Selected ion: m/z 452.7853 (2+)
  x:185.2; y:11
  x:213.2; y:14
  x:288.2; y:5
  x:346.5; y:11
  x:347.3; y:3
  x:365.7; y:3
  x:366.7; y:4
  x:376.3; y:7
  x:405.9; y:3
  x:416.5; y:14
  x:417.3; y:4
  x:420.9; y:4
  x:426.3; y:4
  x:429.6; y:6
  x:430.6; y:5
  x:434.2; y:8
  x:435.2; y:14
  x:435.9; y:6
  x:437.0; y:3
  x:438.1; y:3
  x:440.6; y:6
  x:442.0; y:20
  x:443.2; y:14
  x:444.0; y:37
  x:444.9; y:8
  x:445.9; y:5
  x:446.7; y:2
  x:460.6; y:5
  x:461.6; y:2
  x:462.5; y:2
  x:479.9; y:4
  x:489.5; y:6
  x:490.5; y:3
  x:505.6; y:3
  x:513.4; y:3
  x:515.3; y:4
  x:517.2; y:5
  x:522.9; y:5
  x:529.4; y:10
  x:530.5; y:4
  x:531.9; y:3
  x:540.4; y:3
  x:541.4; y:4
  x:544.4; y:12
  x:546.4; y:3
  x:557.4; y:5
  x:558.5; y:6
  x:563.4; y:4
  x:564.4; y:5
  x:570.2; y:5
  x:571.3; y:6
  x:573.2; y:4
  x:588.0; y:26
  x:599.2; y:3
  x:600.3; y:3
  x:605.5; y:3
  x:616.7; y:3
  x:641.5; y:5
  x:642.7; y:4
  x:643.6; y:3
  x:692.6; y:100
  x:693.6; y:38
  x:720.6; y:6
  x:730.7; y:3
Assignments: y3+ +LQR 416.5, y4+ +L 529.4, y5+ +Y 692.6, b2+ +LV 213.2, b3+ +Y 376.3, a2+ 185.2, precursor-H2O++ 444.0, y3+ M+1 417.3, y4+ M+1 530.5, y5+ M+1 693.6
Top candidate: LVYLLQR, high
PTMs: none
Molecular formula: C43H73N11O10
Calculated monoisotopic mass: 903.5542 Da
Matched intensity: 44%
Backbone bonds with an ion: 3 of 6
Observed mass: 903.556 Da
Order not fixed by the main ion series: L1-V2, L5-R7

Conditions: The sample originates from Selaginella moellendorffii. Sample conditions: run type: fraction series; material: green tissue; extract: native protein extract, size exclusion chromatography; fraction: SEC fraction 04. enzyme=trypsin. Data were collected on Orbitrap Fusion Lumos. The fragment scans are low resolution (about ±0.5 m/z).